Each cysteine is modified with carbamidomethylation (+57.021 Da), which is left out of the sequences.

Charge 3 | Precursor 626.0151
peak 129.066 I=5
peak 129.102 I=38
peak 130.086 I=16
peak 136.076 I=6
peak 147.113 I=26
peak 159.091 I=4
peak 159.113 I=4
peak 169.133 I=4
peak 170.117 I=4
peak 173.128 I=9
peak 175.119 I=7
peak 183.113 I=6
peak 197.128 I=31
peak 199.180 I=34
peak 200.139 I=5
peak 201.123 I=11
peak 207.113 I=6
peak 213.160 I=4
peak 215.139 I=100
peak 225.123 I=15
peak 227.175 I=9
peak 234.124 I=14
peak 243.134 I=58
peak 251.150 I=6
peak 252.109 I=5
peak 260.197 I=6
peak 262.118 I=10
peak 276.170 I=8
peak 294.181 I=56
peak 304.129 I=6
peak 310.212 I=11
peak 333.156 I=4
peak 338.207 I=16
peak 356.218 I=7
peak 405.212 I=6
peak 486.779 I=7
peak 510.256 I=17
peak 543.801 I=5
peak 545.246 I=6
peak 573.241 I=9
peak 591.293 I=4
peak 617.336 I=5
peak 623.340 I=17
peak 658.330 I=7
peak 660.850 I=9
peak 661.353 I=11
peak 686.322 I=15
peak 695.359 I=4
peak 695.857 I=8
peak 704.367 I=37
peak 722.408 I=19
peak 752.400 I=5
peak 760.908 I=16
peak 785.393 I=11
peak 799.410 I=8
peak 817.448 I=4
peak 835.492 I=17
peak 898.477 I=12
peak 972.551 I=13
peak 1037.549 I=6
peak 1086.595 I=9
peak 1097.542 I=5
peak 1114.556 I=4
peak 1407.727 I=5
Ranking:
#1 ELIISSFNHLVLSEFK (prob. 99%)
Modified residues: none
Formula: C88H138N20O25
Calculated mass: 1875.0142 Da
Explained intensity: 78%
Cleavages seen: 13 of 15
Residues whose order the peaks leave open: E1-L2, S13-E14
What each peak is:
a(2): 215.139
b(2): 243.134
y(2): 294.181
y(1)-18: 129.102
y(12)^2+: 704.367
int LI-28: 199.180
y(1): 147.113
y(6): 722.408
y(7): 835.492
y(5): 623.340
y(4): 510.256
y(13)^2+: 760.908
y(1)-17: 130.086
b(3)-18: 338.207
b(2)-18: 225.123
int FN-28: 234.124
y(8): 972.551
int IS: 201.123
y(11)^2+ iso1: 661.353
int FN: 262.118
y(11)^2+: 660.850
int LI: 227.175
y(9): 1086.595
int IS-28: 173.128
y(2)-18: 276.170
y(12)-17^2+: 695.857
b(3): 356.218
y(8)^2+: 486.779
int IS-18: 183.113
y(3)-18: 405.212
int HL: 251.150
y(13)-17^2+: 752.400
y(12): 1407.727
int NH: 252.109
y(10)^2+: 617.336
y(9)^2+: 543.801
y(14)^2+: 817.448
int LV: 213.160
y(12)-18^2+: 695.359

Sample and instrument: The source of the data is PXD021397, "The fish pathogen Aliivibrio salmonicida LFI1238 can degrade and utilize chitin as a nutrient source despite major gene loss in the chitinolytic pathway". Source species: Aliivibrio salmonicida LFI1238. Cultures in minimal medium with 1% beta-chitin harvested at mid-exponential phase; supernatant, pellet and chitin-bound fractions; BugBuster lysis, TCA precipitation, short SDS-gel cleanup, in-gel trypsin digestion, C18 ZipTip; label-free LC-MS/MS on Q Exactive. The sample: strain: LFI1238; medium: minimal medium with 1% beta-chitin as sole carbon source; time: mid-exponential phase. The digestion used trypsin. MS2 spectra: HCD, acquired on Q Exactive.